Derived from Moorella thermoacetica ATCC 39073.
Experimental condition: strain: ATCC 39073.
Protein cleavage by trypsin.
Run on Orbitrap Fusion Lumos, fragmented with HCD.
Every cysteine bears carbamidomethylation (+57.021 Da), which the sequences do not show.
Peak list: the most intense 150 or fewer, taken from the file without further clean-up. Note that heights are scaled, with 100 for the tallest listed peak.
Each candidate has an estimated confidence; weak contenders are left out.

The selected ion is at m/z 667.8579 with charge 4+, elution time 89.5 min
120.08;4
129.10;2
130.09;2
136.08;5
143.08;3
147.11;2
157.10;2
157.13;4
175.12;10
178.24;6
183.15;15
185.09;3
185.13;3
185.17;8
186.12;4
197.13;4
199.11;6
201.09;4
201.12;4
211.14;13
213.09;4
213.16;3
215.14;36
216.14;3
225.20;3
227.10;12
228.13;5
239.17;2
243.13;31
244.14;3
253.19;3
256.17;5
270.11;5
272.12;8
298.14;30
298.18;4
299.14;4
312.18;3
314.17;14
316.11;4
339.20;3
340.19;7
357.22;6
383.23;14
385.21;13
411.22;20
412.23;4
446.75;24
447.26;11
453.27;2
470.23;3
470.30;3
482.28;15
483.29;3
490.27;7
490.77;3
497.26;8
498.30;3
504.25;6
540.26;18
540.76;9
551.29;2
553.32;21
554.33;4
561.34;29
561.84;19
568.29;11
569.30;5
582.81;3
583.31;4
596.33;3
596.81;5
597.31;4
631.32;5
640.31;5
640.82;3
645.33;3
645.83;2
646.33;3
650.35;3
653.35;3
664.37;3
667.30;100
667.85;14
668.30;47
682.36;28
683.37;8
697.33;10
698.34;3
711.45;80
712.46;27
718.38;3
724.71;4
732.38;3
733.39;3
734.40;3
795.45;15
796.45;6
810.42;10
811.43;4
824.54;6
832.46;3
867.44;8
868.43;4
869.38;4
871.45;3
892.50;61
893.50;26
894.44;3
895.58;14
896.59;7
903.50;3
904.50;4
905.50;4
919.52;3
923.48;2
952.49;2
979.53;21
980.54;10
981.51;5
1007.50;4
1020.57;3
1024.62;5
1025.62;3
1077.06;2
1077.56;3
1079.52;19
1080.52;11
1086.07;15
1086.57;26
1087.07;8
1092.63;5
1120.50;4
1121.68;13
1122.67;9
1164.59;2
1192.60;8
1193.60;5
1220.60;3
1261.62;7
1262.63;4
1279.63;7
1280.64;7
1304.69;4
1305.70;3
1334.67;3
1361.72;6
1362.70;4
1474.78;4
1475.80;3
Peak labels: y1 +R = 175.12, y2 +H = 312.18, y4 +GL = 482.28, y5 +A = 553.32, y6 +E = 682.36, y7 +L = 795.45, y8 +P = 892.50, y8++ = 446.75, y8+++ = 298.18, y9 +S = 979.53, y9++ = 490.27, y10 +I = 1092.63, y12 +PD = 1304.69, y13 +G = 1361.72, y20++ = 1086.07, b2 +LE = 243.13, b3 +A = 314.17, b4 +A = 385.21, b5 +L = 498.30, y20-H2O++ = 1077.06, a2 = 215.14, a4 = 357.22, a5 = 470.30, internal-AAL = 256.17, internal-GPD = 270.11, internal-EAA = 272.12, internal-PLE = 340.19, internal-PLEA = 411.22, internal-PLYGHE = 697.33, Y immonium = 136.08, a2 13C = 216.14, b2 13C = 244.14, internal-PLEA 13C = 412.23, y8++ 13C = 447.26, y4 13C = 483.29, y9++ 13C = 490.77, y6 13C = 683.37, internal-PLYGHE 13C = 698.34, y7 13C = 796.45, y8 13C = 893.50, y9 13C = 980.54, y20-H2O++ 13C = 1077.56, y20++ 13C = 1086.57, y20++ 13C2 = 1087.07, y12 13C = 1305.70
ID: LEAALPLYGHELGPDISPLEAGLHR
P(correct): 99%
Next best: none in contention
Modified residues: none
Calculated monoisotopic mass: 2667.4021 Da
Error: +0.2 ppm
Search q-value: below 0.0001
Observed mass: 2667.402 Da
Order not shown by the fragments: L1-E2, P6-L12, P14-D15, G22-L23
Likely co-fragmented peptide: LVPEAIPAILAAR (2+), giving b2 = 213.16, y7 = 711.45, y8 = 824.54, y9 = 895.58, y10 = 1024.62